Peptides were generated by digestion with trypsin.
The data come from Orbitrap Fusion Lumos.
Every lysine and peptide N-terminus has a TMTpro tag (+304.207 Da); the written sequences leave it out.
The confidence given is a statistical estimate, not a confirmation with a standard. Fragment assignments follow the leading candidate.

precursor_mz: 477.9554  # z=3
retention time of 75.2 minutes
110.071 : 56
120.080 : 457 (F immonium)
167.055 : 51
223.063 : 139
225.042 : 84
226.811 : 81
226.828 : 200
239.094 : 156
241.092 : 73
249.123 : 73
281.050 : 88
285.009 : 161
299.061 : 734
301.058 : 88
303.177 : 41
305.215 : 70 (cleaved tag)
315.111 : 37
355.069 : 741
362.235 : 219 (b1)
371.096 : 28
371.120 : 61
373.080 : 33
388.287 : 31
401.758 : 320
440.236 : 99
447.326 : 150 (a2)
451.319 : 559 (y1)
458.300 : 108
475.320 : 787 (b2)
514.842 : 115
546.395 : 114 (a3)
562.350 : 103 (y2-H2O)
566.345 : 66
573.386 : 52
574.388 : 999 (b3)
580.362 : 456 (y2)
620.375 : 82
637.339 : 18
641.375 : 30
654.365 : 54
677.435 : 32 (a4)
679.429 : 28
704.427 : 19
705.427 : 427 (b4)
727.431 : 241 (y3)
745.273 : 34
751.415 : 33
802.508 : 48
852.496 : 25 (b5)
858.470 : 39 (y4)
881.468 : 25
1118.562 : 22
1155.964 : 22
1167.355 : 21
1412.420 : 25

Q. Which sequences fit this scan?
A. GIVMFEK
Certainty: secure

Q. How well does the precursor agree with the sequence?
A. The calculated m/z is 477.9557, so the error is -0.6 ppm.

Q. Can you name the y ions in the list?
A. y1, y2, y3 and y4.